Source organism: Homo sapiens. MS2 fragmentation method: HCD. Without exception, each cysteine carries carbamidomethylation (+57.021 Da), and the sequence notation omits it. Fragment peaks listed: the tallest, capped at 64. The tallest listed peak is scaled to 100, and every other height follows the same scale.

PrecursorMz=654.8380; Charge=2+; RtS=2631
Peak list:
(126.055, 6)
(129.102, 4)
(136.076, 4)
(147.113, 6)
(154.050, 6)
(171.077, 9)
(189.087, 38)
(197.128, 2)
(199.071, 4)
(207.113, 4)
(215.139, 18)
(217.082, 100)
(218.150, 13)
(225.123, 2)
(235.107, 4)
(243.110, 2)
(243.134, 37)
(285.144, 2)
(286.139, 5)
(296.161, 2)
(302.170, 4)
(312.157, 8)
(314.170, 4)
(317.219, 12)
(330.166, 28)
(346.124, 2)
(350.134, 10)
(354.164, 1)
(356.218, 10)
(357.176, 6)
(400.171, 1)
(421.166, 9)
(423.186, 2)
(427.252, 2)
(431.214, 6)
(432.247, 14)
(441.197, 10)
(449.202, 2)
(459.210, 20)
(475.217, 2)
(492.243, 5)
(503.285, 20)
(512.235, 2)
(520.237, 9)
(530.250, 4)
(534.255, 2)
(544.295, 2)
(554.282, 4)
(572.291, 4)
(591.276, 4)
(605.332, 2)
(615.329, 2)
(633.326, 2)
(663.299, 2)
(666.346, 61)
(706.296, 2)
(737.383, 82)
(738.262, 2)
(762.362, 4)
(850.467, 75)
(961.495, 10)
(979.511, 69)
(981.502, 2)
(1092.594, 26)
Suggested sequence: SEIELAYADVAK
Assignment confidence: 99%
Close rivals: none close
Modifications: none
Chemical formula: C58H93N13O21
Calculated monoisotopic mass: 1307.6609 Da
Intensity explained: 89%
Order not shown by the fragments: S1-E2
Matched peaks:
129.102: y1-H2O+
136.076: Imm-Y
147.113: y1+
189.087: a2+
199.071: b2-H2O+
207.113: int AY-CO
215.139: int EI-CO
217.082: b2+
218.150: y2+
225.123: int EI-H2O
235.107: int AY
243.134: int EI
286.139: int ADV
296.161: int ELA-H2O
302.170: a3+
312.157: b3-H2O+
314.170: int ELA
317.219: y3+
330.166: b3+
350.134: int YAD
356.218: int IEL
357.176: int ADVA
427.252: int IELA
431.214: a4+
432.247: y4+
441.197: b4-H2O+
449.202: int YADV
459.210: b4+
503.285: y5+
544.295: a5+
554.282: b5-H2O+
572.291: b5+
666.346: y6+
737.383: y7+
850.467: y8+
961.495: y9-H2O+
979.511: y9+
1092.594: y10+